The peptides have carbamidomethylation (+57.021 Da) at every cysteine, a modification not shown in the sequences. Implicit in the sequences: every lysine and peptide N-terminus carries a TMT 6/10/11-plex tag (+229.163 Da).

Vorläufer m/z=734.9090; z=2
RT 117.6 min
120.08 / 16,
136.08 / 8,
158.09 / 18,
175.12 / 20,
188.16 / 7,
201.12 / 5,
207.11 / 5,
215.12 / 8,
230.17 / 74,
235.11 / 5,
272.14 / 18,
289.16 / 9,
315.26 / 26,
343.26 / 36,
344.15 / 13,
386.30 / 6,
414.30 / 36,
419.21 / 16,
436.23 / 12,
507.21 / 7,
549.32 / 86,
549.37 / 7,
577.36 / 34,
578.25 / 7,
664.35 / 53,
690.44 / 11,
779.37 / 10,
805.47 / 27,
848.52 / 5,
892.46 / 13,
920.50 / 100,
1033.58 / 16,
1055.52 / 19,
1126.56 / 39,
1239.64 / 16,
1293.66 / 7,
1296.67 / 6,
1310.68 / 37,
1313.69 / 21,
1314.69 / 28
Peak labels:
* 175.12 = y1 +R
* 289.16 = y3 +GG
* 436.23 = y4 +F
* 549.32 = y5 +I
* 664.35 = y6 +D
* 779.37 = y7 +D
* 892.46 = y8 +L
* 1055.52 = y9 +Y
* 1126.56 = y10 +A
* 343.26 = b1 +L
* 414.30 = b2 +A
* 577.36 = b3 +Y
* 690.44 = b4 +L
* 805.47 = b5 +D
* 920.50 = b6 +D
* 1033.58 = b7 +I
* 158.09 = y1-NH3
* 215.12 = y2-NH3
* 272.14 = y3-NH3
* 419.21 = y4-NH3
* 315.26 = a1
* 386.30 = a2
* 549.37 = a3
* 207.11 = int(AY-CO)
* 235.11 = int(AY)
* 344.15 = int(LDD)
* 507.21 = int(YLDD)
* 120.08 = F immonium
* 136.08 = Y immonium
* 230.17 = intact tag
Interpretation: LAYLDDIFGGR - 0.99
Modified residues: only the fixed ones
Calculated mass: 1467.7925 Da
Mass error: +7.5 ppm
Explained intensity: 84%
Bonds covered: 9 of 10
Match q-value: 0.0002
Source protein: Alanine dehydrogenase (Dhaf_2068, B8FRW7)
Location: 204-214
Species: Desulfitobacterium hafniense
Measured neutral mass: 1467.803 Da
Order taken from the database: none

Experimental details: The sample was taken from Desulfitobacterium hafniense DCB-2. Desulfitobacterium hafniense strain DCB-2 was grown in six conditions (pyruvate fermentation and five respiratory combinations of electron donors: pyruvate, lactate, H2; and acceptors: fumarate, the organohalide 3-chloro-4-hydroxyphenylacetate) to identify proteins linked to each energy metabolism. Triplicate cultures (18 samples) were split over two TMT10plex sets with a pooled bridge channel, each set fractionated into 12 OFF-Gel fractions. Protease for the digest: trypsin. Tandem mass spectra were obtained on Orbitrap Fusion Lumos by means of HCD fragmentation.